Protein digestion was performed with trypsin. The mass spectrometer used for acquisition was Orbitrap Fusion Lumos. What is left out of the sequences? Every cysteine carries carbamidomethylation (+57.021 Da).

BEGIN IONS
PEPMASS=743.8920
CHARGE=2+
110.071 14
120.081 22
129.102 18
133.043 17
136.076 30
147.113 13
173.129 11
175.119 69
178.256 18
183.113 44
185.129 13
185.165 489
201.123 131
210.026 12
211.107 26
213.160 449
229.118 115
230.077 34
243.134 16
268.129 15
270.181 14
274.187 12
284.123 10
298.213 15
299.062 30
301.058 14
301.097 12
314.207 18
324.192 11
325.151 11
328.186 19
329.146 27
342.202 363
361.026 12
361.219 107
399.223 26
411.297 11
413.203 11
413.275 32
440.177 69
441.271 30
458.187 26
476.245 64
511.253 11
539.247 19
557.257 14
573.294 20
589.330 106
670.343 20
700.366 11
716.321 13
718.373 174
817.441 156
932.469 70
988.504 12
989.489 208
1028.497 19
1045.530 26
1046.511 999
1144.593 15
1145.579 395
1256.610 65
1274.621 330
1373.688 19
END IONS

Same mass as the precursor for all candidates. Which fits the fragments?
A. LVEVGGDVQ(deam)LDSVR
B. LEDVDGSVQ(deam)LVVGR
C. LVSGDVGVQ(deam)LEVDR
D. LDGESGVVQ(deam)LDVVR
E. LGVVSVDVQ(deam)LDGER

Option: A; peptide: LVEVGGDVQ(deam)LDSVR.

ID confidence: 99%
Labelled peaks: 175.12 (y1), 185.17 (a2), 201.12 (int VE-CO), 211.11 (int VE-H2O), 213.16 (b2), 229.12 (int VE), 230.08 (int GGD), 243.13 (int Q(deam)L), 274.19 (y2), 314.21 (a3), 324.19 (b3-H2O), 328.19 (int VEV), 329.15 (int VGGD), 342.20 (b3), 361.22 (y3), 413.28 (a4), 441.27 (b4), 476.25 (y4), 573.29 (y11++), 589.33 (y5), 670.34 (b7), 700.37 (y6-H2O), 718.37 (y6), 817.44 (y7), 932.47 (y8), 989.49 (y9), 1028.50 (y10-H2O), 1046.51 (y10), 1145.58 (y11), 1256.61 (y12-H2O), 1274.62 (y12), 1373.69 (y13)